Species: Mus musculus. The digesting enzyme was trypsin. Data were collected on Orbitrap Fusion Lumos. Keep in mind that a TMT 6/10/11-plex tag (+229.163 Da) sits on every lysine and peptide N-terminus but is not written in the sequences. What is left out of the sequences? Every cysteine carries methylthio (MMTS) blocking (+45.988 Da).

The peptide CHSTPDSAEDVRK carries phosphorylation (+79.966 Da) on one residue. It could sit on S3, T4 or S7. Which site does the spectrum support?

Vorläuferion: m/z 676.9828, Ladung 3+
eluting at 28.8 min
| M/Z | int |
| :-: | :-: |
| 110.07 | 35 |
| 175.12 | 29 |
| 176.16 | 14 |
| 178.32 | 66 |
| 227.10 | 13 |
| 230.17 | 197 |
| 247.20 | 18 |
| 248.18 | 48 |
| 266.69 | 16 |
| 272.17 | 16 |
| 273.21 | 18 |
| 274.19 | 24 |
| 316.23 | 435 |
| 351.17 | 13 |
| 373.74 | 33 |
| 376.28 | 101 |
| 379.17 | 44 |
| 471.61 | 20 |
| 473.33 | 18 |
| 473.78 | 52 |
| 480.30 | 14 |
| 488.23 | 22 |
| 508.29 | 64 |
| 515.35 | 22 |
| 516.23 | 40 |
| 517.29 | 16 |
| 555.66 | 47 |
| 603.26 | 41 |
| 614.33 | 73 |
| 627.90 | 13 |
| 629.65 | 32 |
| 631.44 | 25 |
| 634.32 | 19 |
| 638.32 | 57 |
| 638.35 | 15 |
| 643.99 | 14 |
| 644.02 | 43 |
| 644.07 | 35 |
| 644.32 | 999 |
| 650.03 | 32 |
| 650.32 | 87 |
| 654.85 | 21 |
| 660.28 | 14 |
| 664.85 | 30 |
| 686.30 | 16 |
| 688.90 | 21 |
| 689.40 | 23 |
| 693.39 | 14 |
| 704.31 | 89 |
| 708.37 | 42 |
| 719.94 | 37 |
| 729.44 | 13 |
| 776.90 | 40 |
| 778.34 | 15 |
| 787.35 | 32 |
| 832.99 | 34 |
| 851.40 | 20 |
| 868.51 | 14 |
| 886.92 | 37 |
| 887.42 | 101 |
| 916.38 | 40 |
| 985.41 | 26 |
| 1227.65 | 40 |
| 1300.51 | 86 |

The fragment evidence, b(4) at 704.31 and b(6) at 916.38, agrees with S7 but not with T4. A modification at S7 accounts for b(3) at 603.26, b(4) at 704.31 and b(6) at 916.38, whereas one at S3 does not. The modification resides on S7; written in full, CHSTPDS[Phospho]AEDVRK.

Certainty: 99%
Assigned peaks: 376.28 y(1) | 266.69 y(2) 2+ | 631.44 y(3) | 316.23 y(3) 2+ | 373.74 y(4) 2+ | 473.78 y(6) 2+ | 379.17 b(1) | 516.23 b(2) | 603.26 b(3) | 704.31 b(4) | 916.38 b(6) | 515.35 y(2)-NH3 | 729.44 y(4)-NH3 | 508.29 y(7)-H3PO4 2+ | 1227.65 y(9)-H3PO4 | 614.33 y(9)-H3PO4 2+ | 664.85 y(10)-H3PO4 2+ | 708.37 y(11)-H3PO4 2+ | 776.90 y(12)-H3PO4 2+ | 686.30 b(4)-H2O | 985.41 b(7)-H3PO4 | 1300.51 b(10)-H3PO4 | 778.34 b(12)-H3PO4 2+ | 351.17 a(1) | 488.23 a(2) | 644.32 prec-H3PO4 3+ | 110.07 immonium H | 230.17 intact tag